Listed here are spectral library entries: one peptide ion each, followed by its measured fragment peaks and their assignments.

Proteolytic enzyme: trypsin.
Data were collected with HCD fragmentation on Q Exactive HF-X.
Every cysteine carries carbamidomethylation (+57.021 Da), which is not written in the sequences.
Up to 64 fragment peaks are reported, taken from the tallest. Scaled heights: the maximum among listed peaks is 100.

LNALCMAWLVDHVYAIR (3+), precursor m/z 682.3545
-----
228.134:100 (b2);
299.171:76 (b3);
972.523:72 (y8);
1085.613:62 (y9);
873.461:58 (y7);
758.432:53 (y6);
1271.685:48 (y10);
363.116:47 (internal CMA);
817.401:32 (y13(2+));
367.233:29;
183.113:29;
1342.717:27 (y11);
671.863:25 (y11(2+));
216.079:24;
175.119:23 (y1);
522.299:23 (y4);
159.091:22 (imm. W);
211.107:22 (b2-NH3);
254.149:20;
292.079:19 (internal CM);
737.886:19 (y12(2+) isotope);
274.120:16 (internal LC);
759.423:16;
621.367:16 (y5);
636.347:16 (y10(2+));
737.384:16 (y12(2+));
627.287:15;
345.158:15 (internal ALC);
543.309:14 (y9(2+));
1473.760:14 (y12);
258.123:14 (internal AW);
873.934:13 (y14(2+));
282.144:13 (b3-NH3);
909.955:13;
264.082:13 (internal CM-CO);
186.087:12 (internal NA);
157.133:11;
200.139:11 (a2);
543.803:11;
158.093:11 (y1-NH3);
662.278:11;
288.201:9 (y2);
389.164:9 (internal MAW);
371.207:8 (y6-NH3(2+));
476.198:8 (internal ALCM);
974.519:8;
967.456:8;
271.177:8 (a3);
549.192:8 (internal CMAW);
650.325:7;
1273.700:7;
272.176:7;
695.477:7;
305.000:7;
405.160:7 (internal LCM);
359.239:6 (y3);
228.110:6;
486.764:6 (y8(2+));
281.162:6 (b3-H2O);
808.894:6 (y13-NH3(2+));
147.112:6;
141.103:6;
847.398:5;
757.346:5 (b7-NH3)
-----
Match confidence: 99%

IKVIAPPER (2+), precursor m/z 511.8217
-----
129.102:100;
86.097:84 (imm. L/I);
136.075:43;
781.454:38 (y7);
682.386:29 (y6);
84.081:23 (imm. K-NH3);
498.267:20 (y4);
242.186:20 (b2);
569.302:19 (y5);
72.081:18 (imm. V);
110.071:16;
175.119:16 (y1);
147.113:14;
341.254:13 (b3);
256.165:12;
216.202:12;
120.081:11;
197.128:11;
159.092:11;
219.112:10;
141.102:10;
455.278:9 (y8(2+));
187.144:9;
705.359:9;
244.165:8;
215.139:8;
74.061:8;
130.086:7;
84.045:7 (imm. E-H2O);
353.180:6;
272.176:6;
267.113:6;
185.165:6;
101.071:5;
102.055:5 (imm. E);
324.146:5;
298.176:5;
133.061:5;
142.123:5;
275.124:4;
481.240:4 (y4-NH3);
185.092:4;
213.160:4;
228.134:4;
283.141:4;
323.244:4 (b3-H2O);
369.249:4;
806.399:4;
404.208:4;
412.290:3 (internal KVIA);
394.704:3;
728.329:3;
158.093:3 (y1-NH3);
170.060:3;
87.056:3;
104.053:3;
143.118:3;
201.123:3;
171.113:3;
608.304:3;
173.056:3;
183.148:3;
437.225:3;
436.722:3
-----
Match confidence: 99%

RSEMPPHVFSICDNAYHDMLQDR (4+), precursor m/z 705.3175
-----
1023.499:100;
418.198:86 (y3);
1022.494:74;
504.223:66 (b4);
777.357:39 (y6);
512.250:38;
404.200:38;
301.143:35 (b5(2+));
914.419:33 (y7);
387.186:28;
942.904:27 (y15(2+));
854.504:27;
286.139:27;
467.730:23 (b8(2+));
201.124:22 (internal SI);
662.328:21 (y5);
1123.537:20;
511.752:20;
909.451:20;
304.993:19;
457.711:18 (y7(2+));
838.409:16;
835.872:14 (b14(2+));
885.504:14;
835.397:14 (b7);
247.075:13 (internal DM);
992.432:13 (y16(2+));
219.079:13 (internal DM-CO);
869.365:13 (y14(2+));
1064.601:13;
1077.478:12 (y8);
575.775:12 (b10-H2O(2+));
369.177:12;
562.768:12;
773.884:11;
696.347:11;
925.423:11;
341.181:10;
349.668:10 (b6(2+));
871.383:10 (b15(2+));
825.844:10 (y13(2+));
911.465:10;
800.388:10;
915.411:9;
373.183:9 (b3);
1537.604:9 (y12);
541.264:9 (b9(2+));
584.776:8 (b10(2+));
601.268:8 (b5);
827.373:8 (b14-NH3(2+));
837.484:8;
934.412:8;
390.107:8 (internal CDN);
274.101:8;
1377.569:8 (y11);
934.889:8;
251.150:8;
562.279:8;
1149.498:8 (y19-NH3(2+));
769.301:7 (y12(2+));
302.140:7;
688.332:7;
258.145:7;
199.071:7
-----
Match confidence: 99%

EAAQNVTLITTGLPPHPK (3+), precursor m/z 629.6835
-----
575.330:100 (y5);
947.533:33 (y9);
175.119:26;
745.437:24 (y7);
136.075:23;
846.479:21 (y8);
244.165:18 (y2);
345.223:18;
827.388:15;
155.081:15;
173.092:15 (a2);
215.139:13 (internal TL);
219.079:12;
613.325:12;
247.075:11;
940.462:11;
595.284:10 (b6-H2O);
200.103:10 (internal AQ);
271.140:10 (internal AAQ);
288.168:9 (y5(2+));
1060.609:9 (y10);
147.113:9 (y1);
381.224:9 (y3);
696.331:9 (b7-H2O);
678.322:9;
318.113:9;
809.414:9 (b8-H2O);
207.113:9;
478.275:9 (y4);
332.172:8 (internal PPH);
688.408:8 (y6);
550.267:8;
428.250:7 (internal NVTL);
183.077:7 (b2-H2O);
187.144:7 (internal TL-CO);
171.077:7;
211.108:7;
1011.495:7;
283.143:7;
201.087:7 (b2);
243.108:6 (internal QN);
235.116:6;
612.253:6;
713.335:6;
254.115:6 (b3-H2O);
173.128:6 (internal VT-CO);
214.119:6 (internal NV);
260.127:6;
981.523:6;
157.582:6;
249.160:6;
541.228:6;
185.092:5;
304.997:5;
197.129:5 (internal TL-H2O);
130.086:5 (y1-NH3);
339.665:5;
186.124:5 (internal NV-CO);
297.156:5;
496.213:5 (b5-H2O);
242.114:5;
159.076:5 (internal TG);
200.140:5;
201.124:5 (internal VT)
-----
Match confidence: 99%

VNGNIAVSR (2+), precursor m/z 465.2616
-----
72.081:100 (imm. V);
432.256:48 (y4);
86.097:43 (imm. L/I);
716.402:43 (y7);
129.102:35;
136.075:32;
147.112:28;
215.983:27;
84.081:26;
70.066:24;
175.118:22 (y1);
110.071:20;
214.119:20 (b2);
545.339:18 (y5);
361.220:18 (y3);
84.045:17;
127.086:17;
120.080:16;
830.445:16 (y8);
509.249:14;
101.071:14;
169.096:14;
130.086:13;
262.151:13 (y2);
155.081:12;
323.133:9;
197.092:9 (b2-NH3);
88.040:9;
659.381:9 (y6);
372.166:8;
87.056:8 (imm. N);
200.139:8;
172.071:8 (internal NG);
436.227:8;
221.091:7;
368.155:7 (b4-NH3);
246.181:7;
158.093:6 (y1-NH3);
204.134:6;
456.754:6;
117.102:5;
237.133:5;
271.140:5 (b3);
286.114:5 (internal NGN);
580.287:5;
456.249:5;
813.423:5 (y8-NH3);
186.123:5 (a2);
141.102:4;
701.362:4;
448.247:4;
74.061:4;
181.060:4;
171.113:4 (internal AV);
305.004:4;
226.118:4;
245.123:4 (y2-NH3);
447.228:3;
115.087:3;
342.676:3;
112.086:3 (imm. R-NH3);
143.118:3 (internal AV-CO);
251.148:3;
225.097:3
-----
Match confidence: 99%

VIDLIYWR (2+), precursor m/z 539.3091
-----
86.097:100 (imm. L/I);
185.164:63 (a2);
865.458:47 (y6);
120.081:23;
201.123:21 (internal ID-CO);
213.159:17 (b2);
136.075:16 (imm. Y);
637.343:15 (y4);
328.186:14 (b3);
175.118:14 (y1);
524.259:13 (y3);
750.422:11 (y5);
129.102:9;
147.113:8;
229.117:8 (internal ID);
342.203:7 (internal IDL);
84.081:6;
84.045:5;
102.055:5;
159.092:5 (imm. W);
110.071:5;
361.199:5 (y2);
157.134:5;
978.533:5 (y7);
86.091:5;
305.004:5;
540.924:5;
522.910:4;
169.134:4;
344.170:4 (y2-NH3);
101.071:4;
173.128:4;
949.453:3;
244.092:3;
301.060:3;
507.237:3 (y3-NH3);
183.149:3;
525.253:3;
141.091:3;
441.266:3 (b4);
737.394:3;
129.066:3;
195.337:3;
127.087:3;
849.439:3;
104.053:3;
418.037:3;
419.240:3;
199.181:2;
185.128:2;
480.937:2;
80.485:2;
452.614:2;
198.965:2;
101.273:2
-----
Match confidence: 99%